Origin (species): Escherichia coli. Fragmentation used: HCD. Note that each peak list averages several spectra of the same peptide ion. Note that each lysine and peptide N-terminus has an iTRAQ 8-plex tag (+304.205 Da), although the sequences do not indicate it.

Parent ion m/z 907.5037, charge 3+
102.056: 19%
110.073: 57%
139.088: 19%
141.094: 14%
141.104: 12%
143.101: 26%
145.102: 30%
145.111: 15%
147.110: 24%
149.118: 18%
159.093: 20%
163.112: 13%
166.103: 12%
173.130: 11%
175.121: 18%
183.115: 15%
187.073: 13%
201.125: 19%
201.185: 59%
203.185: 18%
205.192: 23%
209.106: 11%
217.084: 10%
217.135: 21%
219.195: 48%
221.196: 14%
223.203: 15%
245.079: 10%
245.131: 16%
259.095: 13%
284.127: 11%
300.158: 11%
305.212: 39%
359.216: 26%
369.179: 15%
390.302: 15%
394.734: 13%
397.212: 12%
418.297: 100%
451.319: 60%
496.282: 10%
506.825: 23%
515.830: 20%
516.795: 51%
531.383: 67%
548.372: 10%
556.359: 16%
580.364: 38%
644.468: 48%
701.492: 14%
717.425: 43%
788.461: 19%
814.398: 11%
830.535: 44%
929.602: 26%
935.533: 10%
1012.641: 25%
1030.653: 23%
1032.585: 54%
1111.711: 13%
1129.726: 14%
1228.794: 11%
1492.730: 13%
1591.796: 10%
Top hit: ILIGEVTVVDESEPFAHEK, probability 99%
Backbone bonds with an ion: 15 of 18
Protein: Bifunctional aldehyde-alcohol dehydrogenase AdhE (adhE, P0A9Q7)
Position in protein: 318-336
Order taken from the database: D10-E13
Peaks accounted for:
102.056: 19% [imm E]
110.073: 57% [imm H]
139.088: 19% [none]
141.094: 14% [none]
141.104: 12% [none]
143.101: 26% [none]
145.102: 30% [none]
145.111: 15% [none]
147.110: 24% [none]
149.118: 18% [none]
159.093: 20% [none]
163.112: 13% [none]
166.103: 12% [none]
173.130: 11% [VT-CO internal]
175.121: 18% [none]
183.115: 15% [VT-H2O internal]
187.073: 13% [GE internal]
201.125: 19% [VT internal]
201.185: 59% [none]
203.185: 18% [none]
205.192: 23% [none]
209.106: 11% [AH internal]
217.084: 10% [ES internal]
217.135: 21% [PF-CO internal]
219.195: 48% [none]
221.196: 14% [none]
223.203: 15% [none]
245.079: 10% [DE internal]
245.131: 16% [PF internal]
259.095: 13% [none]
284.127: 11% [none]
300.158: 11% [IGE internal]
305.212: 39% [cleaved tag]
359.216: 26% [y3 2+]
369.179: 15% [none]
390.302: 15% [a1]
394.734: 13% [y4 2+]
397.212: 12% [none]
418.297: 100% [b1]
451.319: 60% [y1]
496.282: 10% [none]
506.825: 23% [none]
515.830: 20% [none]
516.795: 51% [y6 2+]
531.383: 67% [b2]
548.372: 10% [none]
556.359: 16% [none]
580.364: 38% [y2]
644.468: 48% [b3]
701.492: 14% [b4]
717.425: 43% [y3]
788.461: 19% [y4]
814.398: 11% [none]
830.535: 44% [b5]
929.602: 26% [b6]
935.533: 10% [y5]
1012.641: 25% [b7-H2O]
1030.653: 23% [b7]
1032.585: 54% [y6]
1111.711: 13% [b8-H2O]
1129.726: 14% [b8]
1228.794: 11% [b9]
1492.730: 13% [y10]
1591.796: 10% [y11]